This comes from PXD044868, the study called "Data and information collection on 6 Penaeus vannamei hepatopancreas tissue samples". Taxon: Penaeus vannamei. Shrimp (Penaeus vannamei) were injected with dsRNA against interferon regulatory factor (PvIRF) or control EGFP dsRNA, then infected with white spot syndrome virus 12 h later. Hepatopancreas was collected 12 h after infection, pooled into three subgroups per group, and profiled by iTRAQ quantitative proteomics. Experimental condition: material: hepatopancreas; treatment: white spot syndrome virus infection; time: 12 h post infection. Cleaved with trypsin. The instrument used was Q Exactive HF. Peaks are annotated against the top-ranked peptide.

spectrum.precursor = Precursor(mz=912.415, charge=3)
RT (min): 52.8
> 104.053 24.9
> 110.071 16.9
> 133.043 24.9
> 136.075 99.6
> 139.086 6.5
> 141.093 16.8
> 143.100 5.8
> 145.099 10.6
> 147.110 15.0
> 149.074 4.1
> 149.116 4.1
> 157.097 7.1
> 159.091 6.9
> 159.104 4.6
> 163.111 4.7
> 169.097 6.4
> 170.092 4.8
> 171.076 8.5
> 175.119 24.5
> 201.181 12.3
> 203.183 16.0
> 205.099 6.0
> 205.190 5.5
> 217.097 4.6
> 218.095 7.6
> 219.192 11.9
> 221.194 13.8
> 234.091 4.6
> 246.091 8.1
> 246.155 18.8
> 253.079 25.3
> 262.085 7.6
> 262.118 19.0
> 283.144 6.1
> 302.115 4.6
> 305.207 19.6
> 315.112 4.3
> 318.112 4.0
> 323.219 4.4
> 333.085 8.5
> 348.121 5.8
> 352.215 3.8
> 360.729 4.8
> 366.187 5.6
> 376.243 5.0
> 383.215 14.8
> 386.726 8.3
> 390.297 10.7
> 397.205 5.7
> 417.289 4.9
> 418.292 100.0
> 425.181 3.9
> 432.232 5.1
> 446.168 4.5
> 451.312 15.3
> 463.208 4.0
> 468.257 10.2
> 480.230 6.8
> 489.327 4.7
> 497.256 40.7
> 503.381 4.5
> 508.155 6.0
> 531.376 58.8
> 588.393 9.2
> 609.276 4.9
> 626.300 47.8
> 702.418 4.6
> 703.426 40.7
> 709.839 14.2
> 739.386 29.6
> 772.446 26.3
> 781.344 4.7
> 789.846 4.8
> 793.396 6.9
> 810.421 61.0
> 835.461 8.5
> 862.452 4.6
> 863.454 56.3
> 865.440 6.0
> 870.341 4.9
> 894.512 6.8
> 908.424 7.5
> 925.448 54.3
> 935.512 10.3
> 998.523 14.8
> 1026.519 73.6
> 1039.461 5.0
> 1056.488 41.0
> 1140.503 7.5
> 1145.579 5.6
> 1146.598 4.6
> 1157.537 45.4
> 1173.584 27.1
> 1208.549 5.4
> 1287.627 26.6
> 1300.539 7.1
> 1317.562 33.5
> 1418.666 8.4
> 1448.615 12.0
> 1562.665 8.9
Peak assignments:
y1 175.119
y2 246.155
y3 383.215
y4 497.256
y5 626.300
y6 739.386
y7 810.421
y8 925.448
y9 1056.488
y10 1157.537
y11 1317.562
y12 1448.615
y13 1562.665
b1 418.292
b2 531.376
b3 588.393
b4 703.426
b5 863.454
b6 1026.519
b7 1173.584
b8 1287.627
b9 1418.666
y3-NH3 366.187
y4-NH3 480.230
y5-NH3 609.276
y7-NH3 793.396
y7-NH3++ 397.205
y8-NH3 908.424
y9-NH3 1039.461
y10-NH3 1140.503
y11-NH3 1300.539
a1 390.297
a2 503.381
a5 835.461
a6 998.523
internal NM-CO 218.095
internal C[Carbamidomethyl]T-CO 234.091
internal NM 246.091
internal C[Carbamidomethyl]T 262.085
internal FN 262.118
internal MDA 318.112
internal GDC[Carbamidomethyl] 333.085
internal TMD 348.121
internal YFN 425.181
internal IGDC[Carbamidomethyl] 446.168
internal C[Carbamidomethyl]TMD 508.155
immonium M 104.053
immonium H 110.071
immonium C(cam) 133.043
immonium Y 136.075
Best hit: [iTRAQ8plex]-LIGDC[Carbamidomethyl]YFNMC[Carbamidomethyl]TMDAIENHAR
ID confidence: 0.99
Lower-ranked matches: n/a
Theoretical neutral mass: 2734.2279 Da | Matched intensity: 74% | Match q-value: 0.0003 | Neutral mass: 2734.223 Da